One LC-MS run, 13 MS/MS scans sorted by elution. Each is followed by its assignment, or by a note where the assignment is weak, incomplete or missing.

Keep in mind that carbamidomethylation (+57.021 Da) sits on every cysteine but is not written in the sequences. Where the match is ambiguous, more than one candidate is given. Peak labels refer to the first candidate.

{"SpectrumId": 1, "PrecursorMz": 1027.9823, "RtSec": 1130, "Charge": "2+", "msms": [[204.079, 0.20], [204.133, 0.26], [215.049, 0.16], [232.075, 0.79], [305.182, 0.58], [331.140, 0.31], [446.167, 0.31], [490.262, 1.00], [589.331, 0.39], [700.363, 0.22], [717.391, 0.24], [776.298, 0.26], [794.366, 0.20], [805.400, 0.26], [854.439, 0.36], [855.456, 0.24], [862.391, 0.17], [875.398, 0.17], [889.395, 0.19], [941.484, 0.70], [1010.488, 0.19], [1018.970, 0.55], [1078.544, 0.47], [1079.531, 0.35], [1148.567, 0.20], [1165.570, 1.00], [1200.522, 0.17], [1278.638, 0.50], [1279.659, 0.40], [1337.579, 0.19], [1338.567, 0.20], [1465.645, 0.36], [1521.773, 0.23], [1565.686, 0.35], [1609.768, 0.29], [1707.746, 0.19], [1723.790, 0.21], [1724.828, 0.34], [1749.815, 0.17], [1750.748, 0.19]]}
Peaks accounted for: 1165.570 y11, 490.262 y5, 232.075 b2, 941.484 y9, 305.182 y3, 1018.970 precursor-NH3++, 1278.638 y12, 1078.544 y10, 589.331 y6, 854.439 y8, 1465.645 b13, 446.167 b4, 331.140 b3, 776.298 b7, 204.133 y2, 717.391 y7, 1521.773 y14, 700.363 y7-NH3, 1723.790 y16, 204.079 a2, 1148.567 y11-NH3, 889.395 b8, 1337.579 b12, 1200.522 b11, 875.398 b16++
Best candidate: ACVDSGWISHSHQVGQTGK at M+1
Confidence in the match: secure
Also possible: none found
Matched intensity: 73%; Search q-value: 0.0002; Taxon: Pseudoramibacter alactolyticus

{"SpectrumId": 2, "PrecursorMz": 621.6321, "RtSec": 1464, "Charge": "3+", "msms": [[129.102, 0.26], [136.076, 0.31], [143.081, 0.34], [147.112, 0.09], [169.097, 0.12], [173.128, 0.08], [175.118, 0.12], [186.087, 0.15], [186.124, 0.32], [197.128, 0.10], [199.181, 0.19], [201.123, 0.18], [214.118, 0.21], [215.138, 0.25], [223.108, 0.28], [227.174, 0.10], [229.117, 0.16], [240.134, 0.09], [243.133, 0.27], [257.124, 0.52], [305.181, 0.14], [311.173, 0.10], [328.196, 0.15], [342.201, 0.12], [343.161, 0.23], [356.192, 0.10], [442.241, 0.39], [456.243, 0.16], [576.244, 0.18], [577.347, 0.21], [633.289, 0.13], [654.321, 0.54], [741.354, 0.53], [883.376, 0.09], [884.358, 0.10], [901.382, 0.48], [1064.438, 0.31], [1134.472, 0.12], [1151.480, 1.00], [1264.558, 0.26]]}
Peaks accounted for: 1151.480 y10, 654.321 y6, 741.354 y7, 257.124 b3, 901.382 y8, 442.241 y4, 143.081 b2, 186.124 int(NV-CO), 136.076 immonium Y, 1064.438 y9, 243.133 int(EL), 129.102 y1-H2O, 1264.558 y11, 215.138 int(EL-CO), 343.161 int(NVE), 214.118 int(NV), 199.181 int(LI-CO), 201.123 int(IS), 576.244 y10++, 229.117 int(VE), 456.243 int(NVEL), 328.196 a4, 186.087 int(AN), 305.181 y3, 342.201 int(VEL), 356.192 b4, 227.174 int(LI), 884.358 y8-NH3, 883.376 y8-H2O, 147.112 y1, 173.128 int(IS-CO)
Best candidate: AANVELISYCSPDHGTK at M+1
Confidence in the match: secure
Also possible: none found
Matched intensity: 87%; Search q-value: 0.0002; Taxon: Pseudoramibacter alactolyticus

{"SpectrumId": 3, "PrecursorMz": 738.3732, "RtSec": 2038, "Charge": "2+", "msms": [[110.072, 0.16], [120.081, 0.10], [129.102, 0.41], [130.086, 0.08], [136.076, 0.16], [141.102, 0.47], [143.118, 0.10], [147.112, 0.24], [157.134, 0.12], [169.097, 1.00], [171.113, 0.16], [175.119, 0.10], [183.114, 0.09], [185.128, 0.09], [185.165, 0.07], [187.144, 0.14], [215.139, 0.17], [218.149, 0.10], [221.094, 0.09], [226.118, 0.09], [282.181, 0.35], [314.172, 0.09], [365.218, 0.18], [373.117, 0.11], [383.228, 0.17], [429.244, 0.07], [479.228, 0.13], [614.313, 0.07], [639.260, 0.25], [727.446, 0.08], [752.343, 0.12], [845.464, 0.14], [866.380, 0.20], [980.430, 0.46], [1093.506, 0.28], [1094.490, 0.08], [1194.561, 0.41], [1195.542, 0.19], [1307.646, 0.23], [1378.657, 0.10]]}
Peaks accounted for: 169.097 b2, 141.102 a2, 980.430 y9, 129.102 y1-H2O, 1194.561 y11, 282.181 b3, 1093.506 y10, 639.260 y6, 147.112 y1, 1307.646 y12, 866.380 y8, 365.218 b4-H2O, 383.228 b4, 215.139 int(LT), 187.144 int(LT-CO), 479.228 y5, 157.134 int(AL-CO), 752.343 y7, 185.128 int(AL), 130.086 y1-NH3
Best candidate: PALTLNNLCGSGMK
Confidence in the match: secure
Also possible: none found
Matched intensity: 72%; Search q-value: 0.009; Taxon: Pseudoramibacter alactolyticus

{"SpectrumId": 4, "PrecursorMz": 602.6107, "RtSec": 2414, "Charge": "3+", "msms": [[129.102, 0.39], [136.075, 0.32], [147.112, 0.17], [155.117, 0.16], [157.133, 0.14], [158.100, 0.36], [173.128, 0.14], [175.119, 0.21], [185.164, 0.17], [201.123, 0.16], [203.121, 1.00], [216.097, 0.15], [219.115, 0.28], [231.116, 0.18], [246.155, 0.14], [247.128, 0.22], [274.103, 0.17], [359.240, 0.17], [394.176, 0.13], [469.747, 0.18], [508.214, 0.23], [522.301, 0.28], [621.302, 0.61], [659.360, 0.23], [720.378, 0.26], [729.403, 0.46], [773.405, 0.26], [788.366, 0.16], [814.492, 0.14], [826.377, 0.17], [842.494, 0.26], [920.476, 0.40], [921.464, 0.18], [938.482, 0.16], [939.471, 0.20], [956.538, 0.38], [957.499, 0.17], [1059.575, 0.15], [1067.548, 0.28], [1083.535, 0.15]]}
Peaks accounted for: 203.121 a2, 920.476 y7, 136.075 immonium Y, 1067.548 y8, 522.301 y4, 773.405 y6, 659.360 y5, 175.119 y1, 231.116 b2, 274.103 int(SGE), 359.240 y3, 246.155 y2
Best candidate: MVSGESM[Oxidation]FFNHYIAR at M+1
Confidence in the match: probable
Also possible: none found
Matched intensity: 37%; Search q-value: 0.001; Taxon: Pseudoramibacter alactolyticus

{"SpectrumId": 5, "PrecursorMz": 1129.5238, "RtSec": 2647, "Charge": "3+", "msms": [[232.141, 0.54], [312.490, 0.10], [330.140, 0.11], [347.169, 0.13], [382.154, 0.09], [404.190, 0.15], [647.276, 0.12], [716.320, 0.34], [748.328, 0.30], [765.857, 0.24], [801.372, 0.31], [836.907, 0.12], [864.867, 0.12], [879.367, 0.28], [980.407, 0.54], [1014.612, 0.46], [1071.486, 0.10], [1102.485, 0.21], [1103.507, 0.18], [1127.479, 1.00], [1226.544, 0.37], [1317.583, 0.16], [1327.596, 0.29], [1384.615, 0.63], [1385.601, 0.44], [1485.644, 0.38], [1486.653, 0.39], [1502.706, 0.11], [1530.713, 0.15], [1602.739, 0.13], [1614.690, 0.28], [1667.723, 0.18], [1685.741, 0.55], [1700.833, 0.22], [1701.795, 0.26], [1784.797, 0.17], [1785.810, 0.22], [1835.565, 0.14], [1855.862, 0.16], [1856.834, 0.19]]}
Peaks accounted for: 1127.479 y10, 1384.615 y13, 1685.741 y16, 232.141 y2, 980.407 y9, 1486.653 y14 M+1, 1485.644 y14, 1226.544 y11, 716.320 b14++, 801.372 b16++, 748.328 y7, 1327.596 y12, 879.367 y8, 1614.690 y15, 765.857 b15++, 1700.833 b17, 1785.810 y17 M+1, 1102.485 b10, 1667.723 y16-H2O, 1784.797 y17, 1317.583 b13, 1855.862 y18, 404.190 y4, 1530.713 b15, 347.169 y3, 647.276 y6, 1502.706 a15, 330.140 y3-NH3, 1071.486 b22-H2O++
Best candidate: DKFTHADMGVSGANVAVAETGTVFTMTNEGN[Deamidated]GR at M+1
Confidence in the match: probable
Also possible: none found
Matched intensity: 80%; Taxon: Pseudoramibacter alactolyticus

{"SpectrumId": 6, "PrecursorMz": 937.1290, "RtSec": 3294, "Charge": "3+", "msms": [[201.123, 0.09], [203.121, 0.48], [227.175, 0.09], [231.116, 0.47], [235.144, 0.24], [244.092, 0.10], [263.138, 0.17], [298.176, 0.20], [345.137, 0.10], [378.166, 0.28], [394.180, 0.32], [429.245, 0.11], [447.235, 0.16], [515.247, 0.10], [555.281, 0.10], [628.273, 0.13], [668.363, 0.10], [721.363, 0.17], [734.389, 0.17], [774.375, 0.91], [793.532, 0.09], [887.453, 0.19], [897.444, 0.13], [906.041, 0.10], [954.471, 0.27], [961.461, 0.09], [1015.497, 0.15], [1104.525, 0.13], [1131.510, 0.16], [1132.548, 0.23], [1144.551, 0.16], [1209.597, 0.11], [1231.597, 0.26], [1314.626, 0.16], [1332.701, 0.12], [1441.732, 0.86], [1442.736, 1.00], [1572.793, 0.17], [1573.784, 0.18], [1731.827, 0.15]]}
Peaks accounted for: 1442.736 y12 M+1, 774.375 y6, 1441.732 y12, 203.121 a2, 231.116 b2, 394.180 b3, 378.166 int(YVD), 1231.597 y10, 235.144 int(VY-CO), 298.176 int(PLS), 721.363 b6, 263.138 int(VY), 447.235 y3, 1015.497 y18++, 628.273 int(PTEHY), 668.363 int(PLSEQI), 244.092 int(GDA), 555.281 int(PLSEQ), 201.123 int(LS)
Best candidate: MVYVDIGDATGLMPLSEQIPTEHYK at M+2
Confidence in the match: probable
Also possible: none found
Matched intensity: 67%; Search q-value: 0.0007; Taxon: Pseudoramibacter alactolyticus

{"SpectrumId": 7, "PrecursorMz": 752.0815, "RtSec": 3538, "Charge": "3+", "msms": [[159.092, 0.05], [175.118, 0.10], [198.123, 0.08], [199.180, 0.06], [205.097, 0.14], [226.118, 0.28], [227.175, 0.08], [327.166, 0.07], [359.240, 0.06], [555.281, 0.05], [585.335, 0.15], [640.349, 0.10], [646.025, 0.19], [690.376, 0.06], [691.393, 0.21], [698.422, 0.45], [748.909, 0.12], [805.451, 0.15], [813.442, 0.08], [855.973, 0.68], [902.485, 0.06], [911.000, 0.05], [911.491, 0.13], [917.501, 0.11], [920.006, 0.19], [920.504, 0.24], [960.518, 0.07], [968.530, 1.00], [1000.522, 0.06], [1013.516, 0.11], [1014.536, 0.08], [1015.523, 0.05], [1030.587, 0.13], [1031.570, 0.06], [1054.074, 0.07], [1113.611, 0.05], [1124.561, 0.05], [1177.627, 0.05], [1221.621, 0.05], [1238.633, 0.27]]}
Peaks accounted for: 968.530 y17++, 855.973 y15++, 698.422 y6, 226.118 int(PQ), 920.504 y16++ M+1, 691.393 y12++, 920.006 y16++, 646.025 y17+++, 585.335 y5, 805.451 y14++, 205.097 b2, 911.491 y16-NH3++, 748.909 y13++, 175.118 y1, 198.123 int(PQ-CO), 813.442 y7, 327.166 int(PQT), 359.240 y3, 911.000 y16-H2O++, 555.281 int(PQTLD)
Best candidate: FGIPQTLDALRVEDIPELAR at M+1
Confidence in the match: secure
Also possible: none found
Matched intensity: 73%; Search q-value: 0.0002; Taxon: Pseudoramibacter alactolyticus

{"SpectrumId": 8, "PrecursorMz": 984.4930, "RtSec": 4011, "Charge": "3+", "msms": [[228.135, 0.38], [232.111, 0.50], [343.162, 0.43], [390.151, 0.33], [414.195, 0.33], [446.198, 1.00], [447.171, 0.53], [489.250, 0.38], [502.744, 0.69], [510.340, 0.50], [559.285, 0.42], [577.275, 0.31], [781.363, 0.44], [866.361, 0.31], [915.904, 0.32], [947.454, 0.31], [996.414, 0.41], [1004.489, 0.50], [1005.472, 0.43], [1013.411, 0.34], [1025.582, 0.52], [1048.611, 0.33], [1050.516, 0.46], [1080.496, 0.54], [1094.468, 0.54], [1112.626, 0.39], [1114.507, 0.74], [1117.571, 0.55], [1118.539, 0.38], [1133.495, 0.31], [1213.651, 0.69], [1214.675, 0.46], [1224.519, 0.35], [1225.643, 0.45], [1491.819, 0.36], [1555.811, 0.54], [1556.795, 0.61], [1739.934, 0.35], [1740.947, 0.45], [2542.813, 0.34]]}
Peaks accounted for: 1213.651 y11, 1094.468 b10-H2O, 1555.811 y14, 447.171 b4-NH3, 1025.582 y9, 510.340 y4, 232.111 a2, 1740.947 y16 M+1, 343.162 int(IND), 1112.626 y10, 1491.819 y14-CH4SO, 1739.934 y16, 1013.411 b9, 414.195 int(AIND), 390.151 b3-NH3, 1048.611 y10-CH4SO, 866.361 b8-H2O
Best candidate: QMFGAEGYEVVAINDLTSPSM[Oxidation]LAHLLK at M+1
Confidence in the match: favoured
Also possible: QMFGAEGYEVVAIN[Deamidated]DLTSPSM[Oxidation]LAHLLK, outside chance; QMFGAEGYEVVAINDLTSP[Oxidation]SMLAHLLK at M+1, outside chance
Taxon: Pseudoramibacter alactolyticus

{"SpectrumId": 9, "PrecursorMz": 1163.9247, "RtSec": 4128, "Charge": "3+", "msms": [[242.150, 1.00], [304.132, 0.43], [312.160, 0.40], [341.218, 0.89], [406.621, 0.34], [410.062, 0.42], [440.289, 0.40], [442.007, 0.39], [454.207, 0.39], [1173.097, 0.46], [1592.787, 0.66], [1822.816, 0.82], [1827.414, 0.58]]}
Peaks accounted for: 242.150 b2, 341.218 b3, 440.289 b4
Best candidate: IQVVIQPQSVIHSMVAYEDGSILAQLGSSDM[Oxidation]R at M+2
Confidence in the match: outside chance
Also possible: IQVVIQPQSVIHSM[Oxidation]VAYEDGSILAQLGSSDMR at M+2, outside chance

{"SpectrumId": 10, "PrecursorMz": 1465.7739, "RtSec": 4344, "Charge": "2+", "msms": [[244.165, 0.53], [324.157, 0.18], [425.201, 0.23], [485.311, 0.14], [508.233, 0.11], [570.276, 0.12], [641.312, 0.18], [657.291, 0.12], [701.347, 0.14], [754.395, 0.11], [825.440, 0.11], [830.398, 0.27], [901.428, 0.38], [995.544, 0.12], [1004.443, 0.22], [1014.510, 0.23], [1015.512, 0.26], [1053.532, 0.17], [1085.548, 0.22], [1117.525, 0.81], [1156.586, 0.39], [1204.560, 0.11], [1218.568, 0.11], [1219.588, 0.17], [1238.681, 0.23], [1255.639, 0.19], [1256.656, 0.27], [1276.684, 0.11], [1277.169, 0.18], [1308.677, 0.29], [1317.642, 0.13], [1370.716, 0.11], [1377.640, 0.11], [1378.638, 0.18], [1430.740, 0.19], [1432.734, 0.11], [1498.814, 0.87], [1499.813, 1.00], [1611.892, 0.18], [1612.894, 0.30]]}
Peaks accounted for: 1499.813 y14 M+1, 1498.814 y14, 244.165 y2, 1612.894 y15 M+1, 425.201 int(TPPE), 1238.681 y12, 1430.740 b13, 641.312 int(PTLEEA), 324.157 int(PPE), 1611.892 y15, 485.311 y5, 701.347 int(PYPTLE), 1317.642 b12, 570.276 int(PTLEE), 1204.560 b11
Best candidate: VITPPETTM[Oxidation]SMIIPYPTLEEAIAAVPK at M+2
Confidence in the match: outside chance
Also possible: VITPPETTMSM[Oxidation]IIPYPTLEEAIAAVPK at M+2, outside chance; VITPP[Oxidation]ETTMSMIIPYPTLEEAIAAVPK at M+2, outside chance; VITP[Oxidation]PETTMSMIIPYPTLEEAIAAVPK at M+2, outside chance

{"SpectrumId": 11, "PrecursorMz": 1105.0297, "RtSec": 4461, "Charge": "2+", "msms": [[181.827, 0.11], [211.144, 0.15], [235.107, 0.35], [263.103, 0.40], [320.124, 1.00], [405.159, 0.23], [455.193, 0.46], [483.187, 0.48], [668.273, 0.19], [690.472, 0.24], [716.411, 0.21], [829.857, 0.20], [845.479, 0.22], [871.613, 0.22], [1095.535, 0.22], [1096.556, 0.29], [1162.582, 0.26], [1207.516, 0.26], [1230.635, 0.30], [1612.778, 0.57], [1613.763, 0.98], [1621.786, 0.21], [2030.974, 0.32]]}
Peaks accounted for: 320.124 b3, 1612.778 y13, 483.187 b4, 455.193 a4, 263.103 b2, 235.107 a2, 405.159 int(PFC), 1095.535 y9, 716.411 y6, 211.144 int(IP)
Best candidate: DFGYIPFCLYSEWAAIQK at M+1
Confidence in the match: probable
Also possible: none found
Matched intensity: 52%; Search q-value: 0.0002; Taxon: Pseudoramibacter alactolyticus

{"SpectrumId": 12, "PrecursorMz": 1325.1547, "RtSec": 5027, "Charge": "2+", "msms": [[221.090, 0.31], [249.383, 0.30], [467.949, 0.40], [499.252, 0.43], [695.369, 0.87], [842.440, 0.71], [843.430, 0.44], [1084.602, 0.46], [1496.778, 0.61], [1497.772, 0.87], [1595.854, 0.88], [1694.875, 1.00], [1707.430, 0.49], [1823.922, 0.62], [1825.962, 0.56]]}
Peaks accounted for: 1595.854 y15, 1497.772 y14 M+1, 695.369 y7, 842.440 y8, 1823.922 y17, 1496.778 y14, 221.090 b2
Best candidate: GYASDM[Oxidation]ALEVVNDALQIFGGTGYLK at M+1
Confidence in the match: probable
Also possible: none found
Matched intensity: 54%; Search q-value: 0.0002; Taxon: Pseudoramibacter alactolyticus

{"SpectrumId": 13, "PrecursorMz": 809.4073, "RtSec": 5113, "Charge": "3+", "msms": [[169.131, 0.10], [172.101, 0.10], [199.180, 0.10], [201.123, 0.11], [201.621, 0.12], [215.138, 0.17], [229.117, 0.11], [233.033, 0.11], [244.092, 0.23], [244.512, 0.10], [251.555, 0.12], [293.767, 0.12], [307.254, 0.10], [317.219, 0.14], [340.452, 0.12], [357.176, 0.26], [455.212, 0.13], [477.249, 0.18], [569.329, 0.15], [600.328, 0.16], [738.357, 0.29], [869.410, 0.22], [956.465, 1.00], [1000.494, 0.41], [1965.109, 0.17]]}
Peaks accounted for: 956.465 y8, 1000.494 b10, 738.357 y6, 357.176 int(IDQ), 244.092 int(DQ), 477.249 y4, 215.138 b2, 317.219 y3, 229.117 int(DI), 201.123 int(SL)
Best candidate: ITGQSLGDDIIDQIFANFCLGK at M+1
Confidence in the match: probable
Also possible: none found
Matched intensity: 60%; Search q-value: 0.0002; Taxon: Pseudoramibacter alactolyticus

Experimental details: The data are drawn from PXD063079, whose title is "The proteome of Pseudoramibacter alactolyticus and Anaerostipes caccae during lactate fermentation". Species in the dataset: Anaerostipes caccae and Pseudoramibacter alactolyticus. Proteomics of the chain-elongating bacteria Pseudoramibacter alactolyticus and Anaerostipes caccae grown on lactate with added acetate. For P. alactolyticus, the effect of leaving out acetate on the soluble proteome was also tested by comparing cultures grown on lactate with and without acetate. Sample conditions: material: cells; time: mid-exponential phase. Protease used: trypsin. Acquired on Q Exactive with HCD.